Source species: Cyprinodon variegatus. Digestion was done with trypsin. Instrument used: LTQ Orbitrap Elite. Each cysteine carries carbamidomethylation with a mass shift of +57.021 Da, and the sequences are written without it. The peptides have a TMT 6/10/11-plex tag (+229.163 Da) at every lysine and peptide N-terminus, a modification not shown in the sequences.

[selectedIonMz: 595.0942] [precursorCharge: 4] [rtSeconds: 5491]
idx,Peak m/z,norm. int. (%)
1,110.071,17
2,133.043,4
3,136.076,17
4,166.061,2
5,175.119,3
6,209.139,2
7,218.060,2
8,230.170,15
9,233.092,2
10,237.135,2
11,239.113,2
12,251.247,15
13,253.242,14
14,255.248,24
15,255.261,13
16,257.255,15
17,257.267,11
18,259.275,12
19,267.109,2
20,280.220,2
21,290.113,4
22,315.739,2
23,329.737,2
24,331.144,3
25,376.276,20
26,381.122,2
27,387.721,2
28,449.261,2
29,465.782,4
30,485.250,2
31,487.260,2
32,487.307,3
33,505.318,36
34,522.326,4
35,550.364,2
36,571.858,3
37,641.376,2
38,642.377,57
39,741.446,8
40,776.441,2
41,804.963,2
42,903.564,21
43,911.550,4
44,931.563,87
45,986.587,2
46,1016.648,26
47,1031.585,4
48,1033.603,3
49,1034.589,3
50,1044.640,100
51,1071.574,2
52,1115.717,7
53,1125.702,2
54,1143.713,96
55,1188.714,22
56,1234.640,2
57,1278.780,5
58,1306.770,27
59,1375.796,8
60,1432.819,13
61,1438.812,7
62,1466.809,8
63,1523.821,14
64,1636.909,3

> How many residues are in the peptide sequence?
The peptide is 15 residues long.

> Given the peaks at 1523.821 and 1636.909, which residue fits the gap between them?
With a residue mass of 113.084, leucine or isoleucine (L/I) matches the gap of 113.088.

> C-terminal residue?
That is lysine (K).

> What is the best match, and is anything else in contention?
#1 KASGEIVYCGLVHEK | very strong

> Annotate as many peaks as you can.
imm H: 110.071
imm C(cam): 133.043
imm Y: 136.076
int. VH-CO: 209.139
int. CG: 218.060
tag ion: 230.170
int. VH: 237.135
int. HE-CO: 239.113
int. HE: 267.109
b2²⁺: 329.737
int. CGL: 331.144
y1: 376.276
int. YCG: 381.122
y2-H2O: 487.307
y2: 505.318
y3: 642.377
y4: 741.446
a5: 903.564
y6: 911.550
b5: 931.563
a6: 1016.648
b6: 1044.640
y7: 1071.574
a7: 1115.717
b7-H2O: 1125.702
b7: 1143.713
y8: 1234.640
a8: 1278.780
b8: 1306.770
a9: 1438.812
b9: 1466.809
b10: 1523.821
b11: 1636.909